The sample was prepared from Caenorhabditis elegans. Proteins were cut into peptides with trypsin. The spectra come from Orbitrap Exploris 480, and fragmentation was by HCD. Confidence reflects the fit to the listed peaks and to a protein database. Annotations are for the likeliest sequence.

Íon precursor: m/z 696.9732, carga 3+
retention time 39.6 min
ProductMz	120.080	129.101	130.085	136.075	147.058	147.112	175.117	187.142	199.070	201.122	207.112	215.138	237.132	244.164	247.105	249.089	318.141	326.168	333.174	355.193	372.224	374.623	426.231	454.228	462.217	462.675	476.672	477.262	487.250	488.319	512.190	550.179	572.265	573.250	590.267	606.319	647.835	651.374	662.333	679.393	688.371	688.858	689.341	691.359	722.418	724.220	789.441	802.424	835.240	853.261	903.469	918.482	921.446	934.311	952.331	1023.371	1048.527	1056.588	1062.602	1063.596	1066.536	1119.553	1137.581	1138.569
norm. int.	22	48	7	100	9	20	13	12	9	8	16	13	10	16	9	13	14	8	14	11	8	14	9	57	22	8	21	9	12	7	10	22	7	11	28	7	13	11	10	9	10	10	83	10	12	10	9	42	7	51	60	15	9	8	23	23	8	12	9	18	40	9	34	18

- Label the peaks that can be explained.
  147.112: y1 +K
333.174: y3 +GE
462.217: y4 +E
590.267: y5 +Q
689.341: y6 +V
802.424: y7 +I
903.469: y8 +T
1066.536: y9 +Y
1137.581: y10 +A
249.089: b2 +TM[+15.9949]
550.179: b5 +EGD
724.220: b6 +C[+71.0371]
853.261: b7 +E
952.331: b8 +V
1023.371: b9 +A
129.101: y1-H2O
130.085: y1-NH3
572.265: y5-H2O
573.250: y5-NH3
1048.527: y9-H2O
1119.553: y10-H2O
835.240: b7-H2O
934.311: b8-H2O
187.142: internal TI-CO
215.138: internal TI
136.075: imm. Y

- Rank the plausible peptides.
  TM[+15.9949]EGDC[+71.0371]EVAYTIVQEGEK
ID confidence: highly likely

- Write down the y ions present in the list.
  y1, y3, y4, y5, y6, y7, y8, y9 and y10.

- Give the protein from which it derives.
  Vitellogenin-3 (vit-3, Q9N4J2), residues 177 to 194; it is shared, with other genes numbering 1.

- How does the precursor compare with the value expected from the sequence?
  theoretical_mz=696.9749; error=-2.4 ppm.